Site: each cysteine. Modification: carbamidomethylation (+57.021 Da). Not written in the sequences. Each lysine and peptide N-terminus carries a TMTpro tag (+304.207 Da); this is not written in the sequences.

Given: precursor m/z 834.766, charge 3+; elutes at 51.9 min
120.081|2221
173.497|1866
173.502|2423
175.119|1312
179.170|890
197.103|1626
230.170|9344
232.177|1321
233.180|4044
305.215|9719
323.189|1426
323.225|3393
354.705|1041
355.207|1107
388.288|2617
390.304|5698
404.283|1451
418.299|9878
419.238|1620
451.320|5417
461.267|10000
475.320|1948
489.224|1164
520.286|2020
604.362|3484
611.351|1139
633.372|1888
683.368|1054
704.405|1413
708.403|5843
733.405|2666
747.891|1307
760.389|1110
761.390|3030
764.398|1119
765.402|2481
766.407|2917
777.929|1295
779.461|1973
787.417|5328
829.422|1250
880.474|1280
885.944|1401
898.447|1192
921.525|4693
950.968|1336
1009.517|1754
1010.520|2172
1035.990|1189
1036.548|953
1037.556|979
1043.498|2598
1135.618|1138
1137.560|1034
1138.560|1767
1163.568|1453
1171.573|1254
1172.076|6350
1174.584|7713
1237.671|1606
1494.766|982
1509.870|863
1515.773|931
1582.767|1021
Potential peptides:
  IGEEFEEQTVDGRPCK (prob. 0.99)
PTMs: only the fixed ones | Calculated monoisotopic mass: 2501.2717 Da | Share of listed intensity explained: 44% | Source protein: Cellular retinoic acid-binding protein 2 (Crabp2, P51673) | Species: Rattus norvegicus | Measured neutral mass: 2501.276 Da
Marked peaks:
y1	451.320
y2	611.351
y3	708.403
y3++	354.705
y5	921.525
y5++	461.267
y6	1036.548
y7	1135.618
b1	418.299
b2	475.320
b3	604.362
b4	733.405
b5	880.474
b6	1009.517
b7	1138.560
a1	390.304
immonium F	120.081
intact tag	305.215
b6 iso1	1010.520
y6 iso1	1037.556

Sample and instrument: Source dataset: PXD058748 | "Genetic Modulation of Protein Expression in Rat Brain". The specimen is from Rattus norvegicus. Recorded for this sample: material: whole brain. Protease: trypsin. Instrument: Orbitrap Fusion (fragmentation by HCD).